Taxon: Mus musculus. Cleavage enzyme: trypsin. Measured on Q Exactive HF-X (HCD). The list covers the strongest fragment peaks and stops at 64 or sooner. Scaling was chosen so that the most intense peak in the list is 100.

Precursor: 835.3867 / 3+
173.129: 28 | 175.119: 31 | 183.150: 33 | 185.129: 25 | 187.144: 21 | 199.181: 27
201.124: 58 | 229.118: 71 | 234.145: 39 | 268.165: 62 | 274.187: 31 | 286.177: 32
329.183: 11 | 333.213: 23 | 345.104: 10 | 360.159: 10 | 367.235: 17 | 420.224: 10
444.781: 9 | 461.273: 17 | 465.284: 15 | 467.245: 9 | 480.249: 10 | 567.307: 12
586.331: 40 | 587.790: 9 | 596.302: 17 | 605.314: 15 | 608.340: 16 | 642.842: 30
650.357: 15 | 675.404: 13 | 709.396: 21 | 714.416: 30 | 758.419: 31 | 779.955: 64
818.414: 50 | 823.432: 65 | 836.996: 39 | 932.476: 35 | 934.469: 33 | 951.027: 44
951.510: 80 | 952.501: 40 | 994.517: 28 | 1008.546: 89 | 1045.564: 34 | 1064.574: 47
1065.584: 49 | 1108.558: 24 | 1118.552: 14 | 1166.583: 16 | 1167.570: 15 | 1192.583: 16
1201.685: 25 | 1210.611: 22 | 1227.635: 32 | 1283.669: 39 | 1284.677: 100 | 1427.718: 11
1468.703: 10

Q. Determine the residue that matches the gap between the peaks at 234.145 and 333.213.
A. The spacing of 99.068 matches valine (V), whose residue mass is 99.068.

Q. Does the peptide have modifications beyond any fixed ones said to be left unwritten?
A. No modifications to list.

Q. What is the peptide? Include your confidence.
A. VEMEDSELDTQYLQNTFQVSK (prob. 0.99)

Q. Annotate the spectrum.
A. b2 229.118; y7 823.432; a2 201.124; y9 isotope 1065.584; y9 1064.574; y2 234.145; y8-NH3 934.469; y10 1227.635; y3 333.213; y10-NH3 1210.611; y4 461.273; y5 608.340; y10-H2O++ 605.314; b3 360.159; y8-H2O++ 467.245

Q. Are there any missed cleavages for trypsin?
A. It has none.